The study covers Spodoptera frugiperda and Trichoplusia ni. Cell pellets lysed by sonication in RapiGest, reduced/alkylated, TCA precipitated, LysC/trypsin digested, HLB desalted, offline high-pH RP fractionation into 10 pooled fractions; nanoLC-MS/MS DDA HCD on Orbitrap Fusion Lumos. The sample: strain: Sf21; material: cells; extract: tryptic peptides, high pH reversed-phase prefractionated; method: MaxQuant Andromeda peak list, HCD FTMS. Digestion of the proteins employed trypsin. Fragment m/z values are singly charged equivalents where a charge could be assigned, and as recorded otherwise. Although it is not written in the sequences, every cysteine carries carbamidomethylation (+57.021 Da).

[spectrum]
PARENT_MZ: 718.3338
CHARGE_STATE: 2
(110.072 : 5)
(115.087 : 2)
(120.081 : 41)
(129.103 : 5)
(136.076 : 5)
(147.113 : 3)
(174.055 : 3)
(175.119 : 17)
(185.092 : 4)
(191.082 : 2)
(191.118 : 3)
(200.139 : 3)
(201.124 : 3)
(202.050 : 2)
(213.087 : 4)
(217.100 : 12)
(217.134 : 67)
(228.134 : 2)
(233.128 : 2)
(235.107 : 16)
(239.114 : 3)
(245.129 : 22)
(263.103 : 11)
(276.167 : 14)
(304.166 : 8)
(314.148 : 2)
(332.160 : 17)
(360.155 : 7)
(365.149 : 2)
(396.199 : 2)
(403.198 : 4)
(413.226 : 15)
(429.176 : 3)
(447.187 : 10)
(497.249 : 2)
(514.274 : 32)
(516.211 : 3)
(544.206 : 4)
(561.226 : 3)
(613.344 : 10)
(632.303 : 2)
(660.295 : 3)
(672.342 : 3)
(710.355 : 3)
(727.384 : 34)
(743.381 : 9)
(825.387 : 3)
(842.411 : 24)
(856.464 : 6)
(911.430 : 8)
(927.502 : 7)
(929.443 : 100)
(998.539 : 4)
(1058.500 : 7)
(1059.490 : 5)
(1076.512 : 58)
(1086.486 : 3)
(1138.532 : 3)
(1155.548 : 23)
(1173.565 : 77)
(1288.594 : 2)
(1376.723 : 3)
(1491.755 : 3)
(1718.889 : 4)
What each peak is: 175.119 (y1 +R); 276.167 (y2 +T); 413.226 (y3 +H); 514.274 (y4 +T); 613.344 (y5 +V); 727.384 (y6 +N); 842.411 (y7 +D); 929.443 (y8 +S); 1076.512 (y9 +F); 1173.565 (y10 +P); 1288.594 (y11 +D); 263.103 (b2 +FD); 360.155 (b3 +P); 396.199 (y3-NH3); 497.249 (y4-NH3); 710.355 (y6-NH3); 825.387 (y7-NH3); 911.430 (y8-H2O); 1058.500 (y9-H2O); 1059.490 (y9-NH3); 1155.548 (y10-H2O); 235.107 (a2); 332.160 (a3); 185.092 (int. DP-CO); 201.124 (int. VT); 213.087 (int. DP); 217.134 (int. PF-CO); 239.114 (int. TH); 245.129 (int. PF); 447.187 (int. DPFS); 660.295 (int. PFSDNV); 110.072 (immonium H); 120.081 (immonium F)
Proposed peptide: FDPFSDNVTHTR
Assignment confidence: confident, 99%
Also possible: -
Mods: none; Calculated mass: 1434.6528 Da; Mass error: +0.2 ppm; Matched intensity: 85%; Bond coverage: 11 of 11; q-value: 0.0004; Residues whose order the peaks leave open: none